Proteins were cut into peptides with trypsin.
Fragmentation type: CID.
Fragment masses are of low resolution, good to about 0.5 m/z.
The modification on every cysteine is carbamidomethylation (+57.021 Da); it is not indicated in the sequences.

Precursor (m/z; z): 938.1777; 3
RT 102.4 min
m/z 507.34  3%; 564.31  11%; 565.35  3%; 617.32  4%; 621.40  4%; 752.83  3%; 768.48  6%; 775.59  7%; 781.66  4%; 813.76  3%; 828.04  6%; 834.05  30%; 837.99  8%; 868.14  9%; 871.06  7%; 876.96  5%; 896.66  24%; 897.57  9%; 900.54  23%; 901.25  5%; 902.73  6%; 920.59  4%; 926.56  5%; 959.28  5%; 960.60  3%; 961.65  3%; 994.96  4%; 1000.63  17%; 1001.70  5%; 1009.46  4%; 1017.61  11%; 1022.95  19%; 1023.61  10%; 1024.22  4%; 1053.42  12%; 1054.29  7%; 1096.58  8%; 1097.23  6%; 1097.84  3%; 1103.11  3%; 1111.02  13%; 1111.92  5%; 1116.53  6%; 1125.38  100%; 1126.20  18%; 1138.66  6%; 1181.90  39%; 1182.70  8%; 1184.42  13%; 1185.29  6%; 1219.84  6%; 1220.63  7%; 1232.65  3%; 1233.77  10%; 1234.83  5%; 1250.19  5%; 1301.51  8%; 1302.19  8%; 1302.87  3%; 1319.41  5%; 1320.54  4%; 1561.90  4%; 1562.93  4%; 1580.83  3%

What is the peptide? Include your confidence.
ALEHLGFGALELGGITPK[Label:13C(6)15N(2)]PQPGNPQPR[Label:13C(6)15N(4)] (0.99)

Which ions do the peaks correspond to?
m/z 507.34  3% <y4>; 564.31  11% <b5>; 565.35  3% <b5 M+1>; 617.32  4% <?>; 621.40  4% <?>; 752.83  3% <?>; 768.48  6% <b7>; 775.59  7% <y7>; 781.66  4% <?>; 813.76  3% <?>; 828.04  6% <?>; 834.05  30% <y24+++>; 837.99  8% <y16++>; 868.14  9% <?>; 871.06  7% <?>; 876.96  5% <?>; 896.66  24% <b9>; 897.57  9% <b9 M+1>; 900.54  23% <?>; 901.25  5% <?>; 902.73  6% <y17++>; 920.59  4% <?>; 926.56  5% <?>; 959.28  5% <y18++>; 960.60  3% <?>; 961.65  3% <?>; 994.96  4% <?>; 1000.63  17% <y9>; 1001.70  5% <y9 M+1>; 1009.46  4% <?>; 1017.61  11% <?>; 1022.95  19% <y20++>; 1023.61  10% <?>; 1024.22  4% <?>; 1053.42  12% <?>; 1054.29  7% <?>; 1096.58  8% <y21++ or b22++>; 1097.23  6% <?>; 1097.84  3% <?>; 1103.11  3% <?>; 1111.02  13% <?>; 1111.92  5% <?>; 1116.53  6% <?>; 1125.38  100% <y22++>; 1126.20  18% <?>; 1138.66  6% <b11>; 1181.90  39% <y23++>; 1182.70  8% <?>; 1184.42  13% <?>; 1185.29  6% <?>; 1219.84  6% <?>; 1220.63  7% <?>; 1232.65  3% <?>; 1233.77  10% <y11>; 1234.83  5% <y11 M+1>; 1250.19  5% <y24++>; 1301.51  8% <?>; 1302.19  8% <?>; 1302.87  3% <?>; 1319.41  5% <?>; 1320.54  4% <?>; 1561.90  4% <?>; 1562.93  4% <?>; 1580.83  3% <?>